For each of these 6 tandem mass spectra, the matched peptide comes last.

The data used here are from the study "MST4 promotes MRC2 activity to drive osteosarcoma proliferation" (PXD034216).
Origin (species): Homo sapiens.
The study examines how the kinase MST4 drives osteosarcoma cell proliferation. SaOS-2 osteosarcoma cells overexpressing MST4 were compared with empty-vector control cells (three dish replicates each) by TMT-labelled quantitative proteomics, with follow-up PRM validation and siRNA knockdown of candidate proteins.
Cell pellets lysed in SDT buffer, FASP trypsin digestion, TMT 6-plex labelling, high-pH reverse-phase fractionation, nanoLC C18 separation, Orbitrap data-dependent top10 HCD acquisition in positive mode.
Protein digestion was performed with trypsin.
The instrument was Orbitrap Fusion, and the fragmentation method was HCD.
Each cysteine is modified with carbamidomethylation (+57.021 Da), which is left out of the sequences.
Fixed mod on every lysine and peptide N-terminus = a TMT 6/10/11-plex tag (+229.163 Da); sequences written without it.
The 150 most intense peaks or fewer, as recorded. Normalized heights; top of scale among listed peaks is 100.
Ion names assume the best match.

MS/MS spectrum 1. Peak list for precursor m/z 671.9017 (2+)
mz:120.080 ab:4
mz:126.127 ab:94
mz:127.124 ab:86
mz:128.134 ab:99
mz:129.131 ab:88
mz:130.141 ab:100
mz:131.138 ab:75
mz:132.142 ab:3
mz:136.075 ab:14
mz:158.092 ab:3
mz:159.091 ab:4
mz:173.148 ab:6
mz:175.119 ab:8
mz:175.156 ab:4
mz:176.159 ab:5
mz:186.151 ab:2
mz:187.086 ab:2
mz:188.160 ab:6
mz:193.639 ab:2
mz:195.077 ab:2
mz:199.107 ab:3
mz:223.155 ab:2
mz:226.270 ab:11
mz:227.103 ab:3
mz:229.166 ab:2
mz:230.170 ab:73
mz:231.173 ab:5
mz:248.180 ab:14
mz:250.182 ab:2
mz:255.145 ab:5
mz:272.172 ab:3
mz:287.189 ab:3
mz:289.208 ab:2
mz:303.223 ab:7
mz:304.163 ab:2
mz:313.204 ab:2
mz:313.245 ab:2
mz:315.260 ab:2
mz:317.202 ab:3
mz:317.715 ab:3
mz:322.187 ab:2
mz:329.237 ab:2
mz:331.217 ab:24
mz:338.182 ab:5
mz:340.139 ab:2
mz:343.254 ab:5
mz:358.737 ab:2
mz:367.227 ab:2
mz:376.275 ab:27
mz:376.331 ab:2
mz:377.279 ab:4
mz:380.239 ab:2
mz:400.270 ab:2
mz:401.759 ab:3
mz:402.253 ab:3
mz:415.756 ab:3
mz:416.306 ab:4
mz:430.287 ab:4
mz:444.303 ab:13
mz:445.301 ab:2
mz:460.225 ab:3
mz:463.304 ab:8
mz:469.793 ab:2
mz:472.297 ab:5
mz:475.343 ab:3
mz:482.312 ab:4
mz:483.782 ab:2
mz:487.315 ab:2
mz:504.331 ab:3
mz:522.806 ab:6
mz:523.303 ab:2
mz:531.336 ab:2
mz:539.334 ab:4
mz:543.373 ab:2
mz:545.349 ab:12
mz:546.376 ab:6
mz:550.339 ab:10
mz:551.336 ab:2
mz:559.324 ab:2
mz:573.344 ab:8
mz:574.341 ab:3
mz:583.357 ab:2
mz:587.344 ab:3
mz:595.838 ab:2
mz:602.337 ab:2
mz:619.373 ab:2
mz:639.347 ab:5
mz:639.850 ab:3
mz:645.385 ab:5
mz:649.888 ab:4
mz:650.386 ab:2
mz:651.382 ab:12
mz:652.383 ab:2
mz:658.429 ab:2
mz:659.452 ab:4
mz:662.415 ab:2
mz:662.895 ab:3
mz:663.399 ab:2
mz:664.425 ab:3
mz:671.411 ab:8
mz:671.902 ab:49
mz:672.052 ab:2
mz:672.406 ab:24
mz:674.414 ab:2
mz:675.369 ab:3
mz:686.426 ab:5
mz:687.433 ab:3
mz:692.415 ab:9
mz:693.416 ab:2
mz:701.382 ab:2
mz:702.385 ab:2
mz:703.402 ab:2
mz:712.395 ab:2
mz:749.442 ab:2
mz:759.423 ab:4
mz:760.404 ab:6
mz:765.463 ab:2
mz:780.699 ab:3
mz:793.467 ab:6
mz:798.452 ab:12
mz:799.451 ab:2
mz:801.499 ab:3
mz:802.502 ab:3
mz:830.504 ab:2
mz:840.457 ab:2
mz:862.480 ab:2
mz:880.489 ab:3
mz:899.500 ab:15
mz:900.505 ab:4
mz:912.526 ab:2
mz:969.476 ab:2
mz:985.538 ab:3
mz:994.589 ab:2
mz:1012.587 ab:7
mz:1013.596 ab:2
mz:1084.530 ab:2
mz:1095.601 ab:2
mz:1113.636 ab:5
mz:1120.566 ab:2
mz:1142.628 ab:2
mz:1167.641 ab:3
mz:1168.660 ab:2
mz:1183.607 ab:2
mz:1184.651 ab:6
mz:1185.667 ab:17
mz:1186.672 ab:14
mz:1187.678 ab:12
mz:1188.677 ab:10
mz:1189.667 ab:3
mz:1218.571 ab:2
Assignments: y1 376.275, y2 463.304, y3 550.339, y4 651.382, y5 798.452, y6 899.500, y7 1012.587, b1 331.217, b2 444.303, b3 545.349, b4 692.415, b5 793.467, b6 880.489, y2-H2O 445.301, y7-H2O 994.589, b4-H2O 674.414, b6-H2O 862.480, a1 303.223, a2 416.306, a4 664.425, parent-H2O²⁺ 662.895, parent²⁺ 671.902, imm. F 120.080, whole tag 230.170, reporter 126.127, reporter 127.124, reporter 128.134, reporter 129.131, reporter 130.141, reporter 131.138, reporter 13C 132.142, whole tag 13C 231.173, y1 13C 377.279, y4 13C 652.383, parent-H2O²⁺ 13C 663.399, parent²⁺ 13C 672.406, b4 13C 693.416, y5 13C 799.451, y6 13C 900.505, y7 13C 1013.596
Putative peptide: TITFTSSK
How sure: 99%
PTMs: only the fixed ones; Theoretical neutral mass: 1341.7910 Da; Measured neutral mass: 1341.789 Da

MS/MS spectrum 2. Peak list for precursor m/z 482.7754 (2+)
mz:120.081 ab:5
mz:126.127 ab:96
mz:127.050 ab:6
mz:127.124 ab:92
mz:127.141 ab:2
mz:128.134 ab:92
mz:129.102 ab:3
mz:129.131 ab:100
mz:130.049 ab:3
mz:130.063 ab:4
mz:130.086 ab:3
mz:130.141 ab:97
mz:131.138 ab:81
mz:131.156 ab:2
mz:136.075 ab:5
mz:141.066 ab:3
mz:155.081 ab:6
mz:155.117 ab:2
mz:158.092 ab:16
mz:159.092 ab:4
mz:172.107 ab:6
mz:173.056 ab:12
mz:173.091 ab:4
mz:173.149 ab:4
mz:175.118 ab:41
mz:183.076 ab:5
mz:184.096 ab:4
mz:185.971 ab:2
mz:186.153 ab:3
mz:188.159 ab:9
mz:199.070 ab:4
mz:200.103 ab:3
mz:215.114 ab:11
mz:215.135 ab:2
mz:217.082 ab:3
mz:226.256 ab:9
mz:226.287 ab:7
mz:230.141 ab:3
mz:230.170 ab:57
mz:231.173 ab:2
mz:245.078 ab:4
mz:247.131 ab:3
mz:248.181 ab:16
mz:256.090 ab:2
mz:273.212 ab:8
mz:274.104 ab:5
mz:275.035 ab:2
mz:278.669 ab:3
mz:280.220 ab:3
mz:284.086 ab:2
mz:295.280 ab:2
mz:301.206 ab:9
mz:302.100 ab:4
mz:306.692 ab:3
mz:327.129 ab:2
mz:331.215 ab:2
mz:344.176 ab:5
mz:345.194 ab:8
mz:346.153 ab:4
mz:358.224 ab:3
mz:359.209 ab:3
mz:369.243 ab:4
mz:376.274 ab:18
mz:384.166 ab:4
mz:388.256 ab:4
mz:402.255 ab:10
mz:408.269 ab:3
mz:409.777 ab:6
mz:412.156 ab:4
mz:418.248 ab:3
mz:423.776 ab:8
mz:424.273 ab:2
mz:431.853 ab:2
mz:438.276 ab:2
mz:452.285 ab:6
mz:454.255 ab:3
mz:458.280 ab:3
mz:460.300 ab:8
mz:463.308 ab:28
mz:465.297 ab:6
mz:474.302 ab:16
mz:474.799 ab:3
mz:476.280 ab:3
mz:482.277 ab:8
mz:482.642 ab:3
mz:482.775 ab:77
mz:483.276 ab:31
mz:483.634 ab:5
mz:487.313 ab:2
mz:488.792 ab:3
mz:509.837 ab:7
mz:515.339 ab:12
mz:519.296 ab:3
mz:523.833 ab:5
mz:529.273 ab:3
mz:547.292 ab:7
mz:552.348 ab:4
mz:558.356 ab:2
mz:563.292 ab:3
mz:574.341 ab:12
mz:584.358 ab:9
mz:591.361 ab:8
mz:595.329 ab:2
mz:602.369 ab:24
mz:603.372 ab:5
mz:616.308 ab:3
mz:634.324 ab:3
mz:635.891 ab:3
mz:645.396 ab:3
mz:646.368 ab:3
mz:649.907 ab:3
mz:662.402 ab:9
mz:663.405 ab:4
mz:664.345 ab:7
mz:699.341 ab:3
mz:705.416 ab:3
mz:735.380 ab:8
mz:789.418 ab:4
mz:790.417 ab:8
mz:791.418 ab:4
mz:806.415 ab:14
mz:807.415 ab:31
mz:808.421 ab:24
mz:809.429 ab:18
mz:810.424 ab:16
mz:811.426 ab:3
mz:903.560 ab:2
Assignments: y1 175.118, y5 563.292, y6 664.345, b1 301.206, b2 402.255, b3 515.339, b4 602.369, b6 790.417, y1-NH3 158.092, y2-NH3 215.114, y3-NH3 346.153, b4-H2O 584.358, a1 273.212, parent²⁺ 482.775, whole tag 230.170, reporter 126.127, reporter 127.124, reporter 128.134, reporter 129.131, reporter 130.141, reporter 131.138, whole tag 13C 231.173, parent²⁺ 13C 483.276, b4 13C 603.372, b6 13C 791.418
Putative peptide: ATLSMGR
How sure: 85%
PTMs: only the fixed ones; Theoretical neutral mass: 963.5374 Da; Measured neutral mass: 963.536 Da

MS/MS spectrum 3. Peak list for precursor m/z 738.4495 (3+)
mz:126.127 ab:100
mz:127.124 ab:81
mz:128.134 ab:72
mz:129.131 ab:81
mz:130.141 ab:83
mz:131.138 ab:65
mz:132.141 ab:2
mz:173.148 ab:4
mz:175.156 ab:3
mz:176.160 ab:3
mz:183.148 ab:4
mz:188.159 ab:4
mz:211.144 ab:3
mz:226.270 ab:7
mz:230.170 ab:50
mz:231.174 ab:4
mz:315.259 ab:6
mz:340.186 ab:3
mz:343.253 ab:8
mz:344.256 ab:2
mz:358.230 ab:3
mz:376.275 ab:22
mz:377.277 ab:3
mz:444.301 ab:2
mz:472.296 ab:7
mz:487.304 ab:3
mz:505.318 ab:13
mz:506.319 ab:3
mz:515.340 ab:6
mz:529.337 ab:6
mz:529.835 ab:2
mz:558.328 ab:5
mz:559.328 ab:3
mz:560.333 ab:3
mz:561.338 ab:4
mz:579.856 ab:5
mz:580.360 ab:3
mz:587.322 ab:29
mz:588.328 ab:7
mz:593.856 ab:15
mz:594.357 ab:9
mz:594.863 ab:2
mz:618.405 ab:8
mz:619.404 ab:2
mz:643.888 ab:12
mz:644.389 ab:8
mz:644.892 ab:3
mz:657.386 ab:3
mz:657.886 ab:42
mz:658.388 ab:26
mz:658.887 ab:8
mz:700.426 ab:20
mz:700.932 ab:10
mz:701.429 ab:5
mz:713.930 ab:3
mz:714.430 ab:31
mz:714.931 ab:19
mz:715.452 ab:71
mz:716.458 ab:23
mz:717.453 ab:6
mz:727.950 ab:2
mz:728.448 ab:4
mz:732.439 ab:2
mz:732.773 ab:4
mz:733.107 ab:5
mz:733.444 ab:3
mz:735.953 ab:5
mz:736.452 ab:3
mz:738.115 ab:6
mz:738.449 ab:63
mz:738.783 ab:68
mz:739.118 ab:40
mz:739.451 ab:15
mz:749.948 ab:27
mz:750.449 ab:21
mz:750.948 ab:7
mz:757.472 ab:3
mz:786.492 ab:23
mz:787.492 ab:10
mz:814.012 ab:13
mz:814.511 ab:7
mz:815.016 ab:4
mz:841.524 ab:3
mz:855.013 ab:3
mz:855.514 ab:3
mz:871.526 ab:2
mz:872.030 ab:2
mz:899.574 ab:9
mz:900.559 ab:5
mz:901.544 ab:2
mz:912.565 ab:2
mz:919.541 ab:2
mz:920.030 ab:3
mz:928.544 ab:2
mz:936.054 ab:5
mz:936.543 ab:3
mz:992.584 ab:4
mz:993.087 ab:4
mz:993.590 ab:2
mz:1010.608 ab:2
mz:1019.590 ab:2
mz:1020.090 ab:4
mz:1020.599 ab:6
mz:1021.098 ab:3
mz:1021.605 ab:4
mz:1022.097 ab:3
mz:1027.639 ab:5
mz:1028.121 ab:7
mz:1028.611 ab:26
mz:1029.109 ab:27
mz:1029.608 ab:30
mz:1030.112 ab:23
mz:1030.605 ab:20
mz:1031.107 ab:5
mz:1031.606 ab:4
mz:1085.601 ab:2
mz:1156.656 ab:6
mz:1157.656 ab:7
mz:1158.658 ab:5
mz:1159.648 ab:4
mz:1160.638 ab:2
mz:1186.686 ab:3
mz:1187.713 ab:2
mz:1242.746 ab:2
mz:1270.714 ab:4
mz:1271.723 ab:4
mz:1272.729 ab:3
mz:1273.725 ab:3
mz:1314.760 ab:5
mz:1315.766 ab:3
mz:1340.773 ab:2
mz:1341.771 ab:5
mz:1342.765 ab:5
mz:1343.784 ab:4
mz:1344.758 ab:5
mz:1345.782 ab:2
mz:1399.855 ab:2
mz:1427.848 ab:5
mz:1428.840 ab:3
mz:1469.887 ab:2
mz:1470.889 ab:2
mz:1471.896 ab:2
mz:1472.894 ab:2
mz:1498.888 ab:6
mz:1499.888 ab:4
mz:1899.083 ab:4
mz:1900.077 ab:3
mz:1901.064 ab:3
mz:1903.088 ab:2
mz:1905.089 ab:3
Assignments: y1 376.275, y2 505.318, y3 618.405, y4 715.452, y4²⁺ 358.230, y5 786.492, y6 899.574, y7 1027.639, y9²⁺ 757.472, y10²⁺ 814.012, y11²⁺ 871.526, y12²⁺ 936.054, b1 343.253, b2 472.296, b3 587.322, b5²⁺ 529.337, b6²⁺ 593.856, b7 1314.760, b7²⁺ 657.886, b8 1427.848, b8²⁺ 714.430, b9 1498.888, b9²⁺ 749.948, b11²⁺ 855.013, b12²⁺ 919.541, y2-H2O 487.304, y7-NH3 1010.608, a1 315.259, a2 444.301, a8 1399.855, a9 1470.889, parent-H2O³⁺ 732.439, parent-NH3³⁺ 732.773, parent³⁺ 738.449, int PL-CO 183.148, int PL 211.144, int PLE 340.186, int LKEQ 728.448, whole tag 230.170, reporter 126.127, reporter 127.124, reporter 128.134, reporter 129.131, reporter 130.141, reporter 131.138, reporter 13C 132.141, whole tag 13C 231.174, b1 13C 344.256, y1 13C 377.277, y2 13C 506.319, b5²⁺ 13C 529.835, b3 13C 588.328, b6²⁺ 13C 594.357, b6²⁺ 13C2 594.863, y3 13C 619.404, b7²⁺ 13C 658.388, b7²⁺ 13C2 658.887, b8²⁺ 13C 714.931, y4 13C 716.458, parent-NH3³⁺ 13C 733.107, parent-NH3³⁺ 13C2 733.444, parent³⁺ 13C 738.783, parent³⁺ 13C2 739.118, parent³⁺ 13C3 739.451, b9²⁺ 13C 750.449, b9²⁺ 13C2 750.948, y5 13C 787.492, y10²⁺ 13C 814.511, y10²⁺ 13C2 815.016, b11²⁺ 13C 855.514, y11²⁺ 13C 872.030, b7 13C 1315.766, b8 13C 1428.840, a9 13C 1471.896, a9 13C2 1472.894, b9 13C 1499.888
Putative peptide: LEDLKEQLAPLEK
How sure: 99%
PTMs: only the fixed ones; Theoretical neutral mass: 2212.3287 Da; Measured neutral mass: 2212.327 Da

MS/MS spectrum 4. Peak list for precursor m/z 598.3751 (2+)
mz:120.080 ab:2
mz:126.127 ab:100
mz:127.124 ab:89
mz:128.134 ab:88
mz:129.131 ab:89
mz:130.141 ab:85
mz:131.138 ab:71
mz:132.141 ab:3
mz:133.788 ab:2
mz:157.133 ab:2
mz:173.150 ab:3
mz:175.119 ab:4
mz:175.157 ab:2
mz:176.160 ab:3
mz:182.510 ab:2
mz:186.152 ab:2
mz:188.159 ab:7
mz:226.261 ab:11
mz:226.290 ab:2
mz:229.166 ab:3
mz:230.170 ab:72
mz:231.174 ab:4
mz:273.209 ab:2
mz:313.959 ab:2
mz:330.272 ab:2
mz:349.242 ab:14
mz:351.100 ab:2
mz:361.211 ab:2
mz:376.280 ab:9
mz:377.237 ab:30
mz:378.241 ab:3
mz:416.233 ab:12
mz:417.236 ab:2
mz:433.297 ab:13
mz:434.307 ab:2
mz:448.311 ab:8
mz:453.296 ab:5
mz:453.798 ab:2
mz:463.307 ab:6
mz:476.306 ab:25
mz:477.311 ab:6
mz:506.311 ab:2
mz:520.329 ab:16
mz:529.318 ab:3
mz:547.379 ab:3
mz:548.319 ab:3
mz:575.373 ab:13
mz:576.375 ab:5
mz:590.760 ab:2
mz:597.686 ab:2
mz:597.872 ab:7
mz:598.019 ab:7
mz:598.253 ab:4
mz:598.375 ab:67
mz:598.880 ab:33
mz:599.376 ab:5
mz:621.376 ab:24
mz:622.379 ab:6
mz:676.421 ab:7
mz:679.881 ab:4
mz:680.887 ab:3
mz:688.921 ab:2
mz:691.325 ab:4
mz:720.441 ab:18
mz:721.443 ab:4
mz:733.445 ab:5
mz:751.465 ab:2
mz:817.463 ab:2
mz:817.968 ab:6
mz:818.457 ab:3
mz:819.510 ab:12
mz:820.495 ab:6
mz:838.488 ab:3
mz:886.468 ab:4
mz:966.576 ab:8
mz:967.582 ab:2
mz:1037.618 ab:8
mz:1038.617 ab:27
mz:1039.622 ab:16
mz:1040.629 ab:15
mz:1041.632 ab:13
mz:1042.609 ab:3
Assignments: y1 376.280, y2 463.307, y3 520.329, y4 621.376, y5 720.441, y6 819.510, b1 377.237, b2 476.306, b3 575.373, b4 676.421, b5 733.445, a1 349.242, a2 448.311, a3 547.379, parent²⁺ 598.375, imm. F 120.080, whole tag 230.170, reporter 126.127, reporter 127.124, reporter 128.134, reporter 129.131, reporter 130.141, reporter 131.138, reporter 13C 132.141, whole tag 13C 231.174, b1 13C 378.241, b2 13C 477.311, b3 13C 576.375, parent²⁺ 13C 598.880, y4 13C 622.379, y5 13C 721.443
Putative peptide: FVVTGSK
How sure: 99%
PTMs: only the fixed ones; Theoretical neutral mass: 1194.7378 Da; Measured neutral mass: 1194.736 Da

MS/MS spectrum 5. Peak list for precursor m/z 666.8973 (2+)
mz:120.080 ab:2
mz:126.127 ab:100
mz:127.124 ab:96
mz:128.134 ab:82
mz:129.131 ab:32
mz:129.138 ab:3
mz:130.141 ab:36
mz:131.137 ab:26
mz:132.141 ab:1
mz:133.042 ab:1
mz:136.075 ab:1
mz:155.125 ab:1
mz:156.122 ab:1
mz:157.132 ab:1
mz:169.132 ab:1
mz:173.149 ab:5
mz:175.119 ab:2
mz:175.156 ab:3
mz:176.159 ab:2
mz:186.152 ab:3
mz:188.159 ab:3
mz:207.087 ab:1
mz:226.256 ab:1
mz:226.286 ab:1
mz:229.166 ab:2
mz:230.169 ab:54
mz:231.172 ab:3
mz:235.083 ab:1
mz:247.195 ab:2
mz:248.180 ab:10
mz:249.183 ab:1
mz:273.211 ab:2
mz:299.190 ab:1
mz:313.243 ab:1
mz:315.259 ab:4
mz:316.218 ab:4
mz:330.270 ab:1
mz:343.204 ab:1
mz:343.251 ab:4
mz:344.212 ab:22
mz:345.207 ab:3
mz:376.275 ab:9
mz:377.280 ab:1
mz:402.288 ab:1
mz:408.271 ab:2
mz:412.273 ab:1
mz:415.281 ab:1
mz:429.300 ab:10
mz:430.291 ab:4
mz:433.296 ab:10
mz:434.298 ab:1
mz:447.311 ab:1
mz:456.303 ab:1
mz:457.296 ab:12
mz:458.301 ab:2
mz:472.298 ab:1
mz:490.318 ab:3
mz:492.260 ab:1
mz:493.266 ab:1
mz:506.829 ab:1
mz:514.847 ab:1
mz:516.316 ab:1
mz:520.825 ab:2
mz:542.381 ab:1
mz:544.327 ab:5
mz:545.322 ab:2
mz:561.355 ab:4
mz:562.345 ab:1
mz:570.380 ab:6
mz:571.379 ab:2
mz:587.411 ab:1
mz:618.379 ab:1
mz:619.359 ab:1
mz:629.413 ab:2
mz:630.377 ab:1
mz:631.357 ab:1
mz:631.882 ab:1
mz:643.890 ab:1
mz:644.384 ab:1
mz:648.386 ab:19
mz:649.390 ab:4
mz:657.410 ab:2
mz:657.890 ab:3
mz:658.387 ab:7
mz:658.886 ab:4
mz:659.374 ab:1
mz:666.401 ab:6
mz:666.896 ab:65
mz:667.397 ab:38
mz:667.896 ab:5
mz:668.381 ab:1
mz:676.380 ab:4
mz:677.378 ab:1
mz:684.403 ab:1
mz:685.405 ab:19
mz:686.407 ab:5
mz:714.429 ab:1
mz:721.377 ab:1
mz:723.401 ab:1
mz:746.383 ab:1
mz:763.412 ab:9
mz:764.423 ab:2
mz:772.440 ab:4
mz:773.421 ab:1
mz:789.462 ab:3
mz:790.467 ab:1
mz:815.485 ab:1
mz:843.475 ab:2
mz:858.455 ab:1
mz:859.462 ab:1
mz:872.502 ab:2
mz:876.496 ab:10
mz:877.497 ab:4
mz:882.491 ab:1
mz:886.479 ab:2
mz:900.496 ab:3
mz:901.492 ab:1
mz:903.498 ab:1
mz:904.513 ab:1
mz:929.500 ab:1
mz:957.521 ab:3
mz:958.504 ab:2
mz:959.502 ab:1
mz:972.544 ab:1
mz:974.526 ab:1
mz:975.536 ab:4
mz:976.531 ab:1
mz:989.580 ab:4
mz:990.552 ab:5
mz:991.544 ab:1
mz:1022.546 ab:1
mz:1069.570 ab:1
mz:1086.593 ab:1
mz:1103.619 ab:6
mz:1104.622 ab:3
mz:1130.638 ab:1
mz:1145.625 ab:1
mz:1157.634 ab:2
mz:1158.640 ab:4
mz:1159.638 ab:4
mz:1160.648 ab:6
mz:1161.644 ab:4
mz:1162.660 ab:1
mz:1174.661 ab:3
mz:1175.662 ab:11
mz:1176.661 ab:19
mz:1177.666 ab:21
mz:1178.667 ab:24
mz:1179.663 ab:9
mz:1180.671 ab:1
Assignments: y1 376.275, y2 490.318, y3 619.359, y4 676.380, y5 789.462, y6 903.498, b1 343.251, b3 544.327, b4 657.410, b5 714.429, b6 843.475, b7 957.521, y5-NH3 772.440, y6-NH3 886.479, b2-H2O 412.273, a1 315.259, a2 402.288, a4 629.413, a6 815.485, parent-H2O²⁺ 657.890, parent-NH3²⁺ 658.387, parent²⁺ 666.896, whole tag 230.169, reporter 126.127, reporter 127.124, reporter 128.134, reporter 129.131, reporter 129.138, reporter 130.141, reporter 131.137, reporter 13C 132.141, whole tag 13C 231.172, y1 13C 377.280, parent-NH3²⁺ 13C 658.886, parent²⁺ 13C 667.397, parent²⁺ 13C2 667.896, y4 13C 677.378, y5 13C 790.467
Putative peptide: LSNLGENK
How sure: 99%
PTMs: only the fixed ones; Theoretical neutral mass: 1331.7815 Da; Measured neutral mass: 1331.780 Da

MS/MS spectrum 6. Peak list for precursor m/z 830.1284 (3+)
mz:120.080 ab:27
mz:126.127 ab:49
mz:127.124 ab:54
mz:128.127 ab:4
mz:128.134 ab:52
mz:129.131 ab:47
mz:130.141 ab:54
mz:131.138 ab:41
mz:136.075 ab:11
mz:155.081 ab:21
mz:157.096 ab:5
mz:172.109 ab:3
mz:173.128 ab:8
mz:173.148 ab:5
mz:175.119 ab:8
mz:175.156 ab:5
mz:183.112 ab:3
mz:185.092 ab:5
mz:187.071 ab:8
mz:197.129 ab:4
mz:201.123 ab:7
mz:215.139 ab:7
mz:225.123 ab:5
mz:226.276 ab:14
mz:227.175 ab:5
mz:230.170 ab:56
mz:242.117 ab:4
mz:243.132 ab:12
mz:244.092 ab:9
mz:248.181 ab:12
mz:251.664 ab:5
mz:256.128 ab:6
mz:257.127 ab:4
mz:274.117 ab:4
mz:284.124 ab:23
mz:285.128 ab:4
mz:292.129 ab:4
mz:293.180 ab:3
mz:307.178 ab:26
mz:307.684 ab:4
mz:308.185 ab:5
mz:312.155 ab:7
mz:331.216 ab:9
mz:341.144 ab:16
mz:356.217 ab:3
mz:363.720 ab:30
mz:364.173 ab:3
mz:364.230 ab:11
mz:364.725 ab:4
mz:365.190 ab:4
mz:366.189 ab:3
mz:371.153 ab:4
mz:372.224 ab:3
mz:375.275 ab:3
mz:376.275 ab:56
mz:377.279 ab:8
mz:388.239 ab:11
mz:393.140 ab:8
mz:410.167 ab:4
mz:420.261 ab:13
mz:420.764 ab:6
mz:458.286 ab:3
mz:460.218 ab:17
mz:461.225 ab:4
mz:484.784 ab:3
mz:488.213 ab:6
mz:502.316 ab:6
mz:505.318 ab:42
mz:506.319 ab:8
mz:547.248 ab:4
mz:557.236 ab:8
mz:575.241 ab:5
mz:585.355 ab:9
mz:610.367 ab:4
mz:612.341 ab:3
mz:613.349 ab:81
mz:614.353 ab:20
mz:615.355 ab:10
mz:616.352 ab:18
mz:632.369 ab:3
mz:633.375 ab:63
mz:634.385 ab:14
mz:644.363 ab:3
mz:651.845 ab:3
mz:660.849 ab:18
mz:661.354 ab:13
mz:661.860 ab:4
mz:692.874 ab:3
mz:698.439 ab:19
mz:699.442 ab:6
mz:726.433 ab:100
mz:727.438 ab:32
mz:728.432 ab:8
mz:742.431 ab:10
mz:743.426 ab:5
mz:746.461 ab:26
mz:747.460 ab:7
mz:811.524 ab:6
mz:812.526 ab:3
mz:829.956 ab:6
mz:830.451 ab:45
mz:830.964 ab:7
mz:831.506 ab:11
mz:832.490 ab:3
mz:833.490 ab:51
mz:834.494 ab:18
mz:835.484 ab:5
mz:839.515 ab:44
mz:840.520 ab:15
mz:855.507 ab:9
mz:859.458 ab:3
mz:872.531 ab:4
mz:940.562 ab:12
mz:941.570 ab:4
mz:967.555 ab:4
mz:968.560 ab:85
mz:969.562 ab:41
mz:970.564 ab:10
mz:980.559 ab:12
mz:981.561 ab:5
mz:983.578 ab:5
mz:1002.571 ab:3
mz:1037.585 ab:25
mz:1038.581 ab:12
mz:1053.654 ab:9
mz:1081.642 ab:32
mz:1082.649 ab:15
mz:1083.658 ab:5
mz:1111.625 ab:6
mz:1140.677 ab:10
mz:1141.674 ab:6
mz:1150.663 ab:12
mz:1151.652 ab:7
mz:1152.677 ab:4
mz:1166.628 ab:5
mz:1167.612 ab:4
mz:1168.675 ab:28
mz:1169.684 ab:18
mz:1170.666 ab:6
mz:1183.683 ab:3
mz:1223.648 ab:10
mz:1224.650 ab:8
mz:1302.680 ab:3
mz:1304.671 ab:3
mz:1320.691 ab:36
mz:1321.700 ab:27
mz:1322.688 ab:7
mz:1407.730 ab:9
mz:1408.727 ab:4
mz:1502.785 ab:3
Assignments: y1 376.275, y2 505.318, y3 633.375, y4 746.461, y5 833.490, y6 980.559, y7 1037.585, y8 1166.628, y9 1223.648, y10 1320.691, y10²⁺ 660.849, y11 1407.730, b1 331.216, b2 388.239, b4 613.349, b5 726.433, b6 839.515, b7 968.560, b8 1081.642, b9 1168.675, y3-NH3 616.352, y10-H2O 1302.680, y10-H2O²⁺ 651.845, b9-H2O 1150.663, b9-NH3 1151.652, a4 585.355, a5 698.439, a6 811.524, a7 940.562, a8 1053.654, a9 1140.677, int GP 155.081, int SP-CO 157.096, int LS-CO 173.128, int LS-H2O 183.112, int SP 185.092, int GE 187.071, int LS 201.123, int LE-CO 215.139, int LE-H2O 225.123, int LL 227.175, int LE 243.132, int GEG 244.092, int GFS-H2O 274.117, int PGE 284.124, int GFS 292.129, int PGEG 341.144, int LLE 356.217, int SPGE 371.153, int PGEGF 488.213, int PGEGFS 575.241, imm. F 120.080, whole tag 230.170, reporter 126.127, reporter 127.124, reporter 128.127, reporter 128.134, reporter 129.131, reporter 130.141, reporter 131.138, int PGE 13C 285.128, y1 13C 377.279, y2 13C 506.319, b4 13C 614.353, b4 13C2 615.355, y10²⁺ 13C 661.354, y10²⁺ 13C2 661.860, a5 13C 699.442, b5 13C 727.438, y4 13C 747.460, a6 13C 812.526, y5 13C 834.494, b6 13C 840.520, a7 13C 941.570, b7 13C 969.562, b7 13C2 970.564, y6 13C 981.561, y7 13C 1038.581, b8 13C 1082.649, b8 13C2 1083.658, a9 13C 1141.674, b9 13C 1169.684, y9 13C 1224.650, y10 13C 1321.700, y11 13C 1408.727
Putative peptide: TGPQLLELSPGEGFSIQEK
How sure: 99%
PTMs: only the fixed ones; Theoretical neutral mass: 2487.3626 Da; Measured neutral mass: 2487.363 Da